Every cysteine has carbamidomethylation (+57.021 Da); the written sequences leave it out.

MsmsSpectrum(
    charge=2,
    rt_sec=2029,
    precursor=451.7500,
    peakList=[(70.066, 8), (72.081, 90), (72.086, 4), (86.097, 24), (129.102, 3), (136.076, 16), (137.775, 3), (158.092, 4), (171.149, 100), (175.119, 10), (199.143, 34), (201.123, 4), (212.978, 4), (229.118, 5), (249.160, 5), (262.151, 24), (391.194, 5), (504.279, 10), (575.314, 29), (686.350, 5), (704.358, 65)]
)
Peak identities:
175.119,y1 +R
262.151,y2 +S
391.194,y3 +E
504.279,y4 +L
575.314,y5 +A
704.358,y6 +E
199.143,b2 +VV
158.092,y1-NH3
686.350,y6-H2O
171.149,a2
201.123,VE-CO internal
229.118,VE internal
72.081,V immonium
86.097,L/I immonium
Likeliest peptide: VVEALESR - confident
Mods: none | Formula: C38H67N11O14 | Theoretical neutral mass: 901.4869 Da | Mass error: -1.6 ppm | Neutral mass: 901.485 Da | Residues whose order the peaks leave open: none

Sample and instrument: The sample was prepared from Microbacterium sp. Recorded for this sample: strain: Viu2A. The digest was prepared with trypsin. MS instrument: Q Exactive HF.